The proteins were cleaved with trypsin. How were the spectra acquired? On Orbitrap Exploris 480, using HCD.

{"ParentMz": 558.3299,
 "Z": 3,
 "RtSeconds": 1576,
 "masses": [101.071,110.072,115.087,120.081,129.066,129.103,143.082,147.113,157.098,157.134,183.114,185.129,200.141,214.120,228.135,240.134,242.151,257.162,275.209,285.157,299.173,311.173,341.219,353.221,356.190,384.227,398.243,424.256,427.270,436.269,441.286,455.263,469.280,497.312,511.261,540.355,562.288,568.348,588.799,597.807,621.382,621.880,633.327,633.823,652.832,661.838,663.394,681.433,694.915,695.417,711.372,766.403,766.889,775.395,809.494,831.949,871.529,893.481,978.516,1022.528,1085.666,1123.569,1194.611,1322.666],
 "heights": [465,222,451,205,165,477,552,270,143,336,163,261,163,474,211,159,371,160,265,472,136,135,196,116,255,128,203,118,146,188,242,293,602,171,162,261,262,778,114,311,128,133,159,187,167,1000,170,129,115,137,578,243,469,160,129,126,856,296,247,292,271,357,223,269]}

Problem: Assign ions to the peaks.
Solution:
- 147.113: y1+ +K
- 275.209: y2+ +K
- 871.529: y7+
- 436.269: y7++
- 1085.666: y9+ +TI
- 621.382: y11++ +GV
- 694.915: y12++ +F
- 143.082: b2+ +AA
- 214.120: b3+ +A
- 285.157: b4+ +A
- 129.103: y1-H2O+
- 115.087: a2+
- 257.162: a4+
- 120.081: imm(F)
- 621.880: y11++ iso1
- 695.417: y12++ iso1

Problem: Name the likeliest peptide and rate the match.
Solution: AAAAFGVTIPEELKKK
Assignment confidence: high
Probably mixed in: LAGGVAVIQVGAATETEMKEKK (4+), giving b2+ 185.129, b3+ 242.151, b4+ 299.173, b5+ 398.243, b6+ 469.280, b7+ 568.348, y5+ 663.394, b8+ 681.433, b9+ 809.494, y7+ 893.481, y8+ 1022.528, y9+ 1123.569, y10+ 1194.611, y12+ 1322.666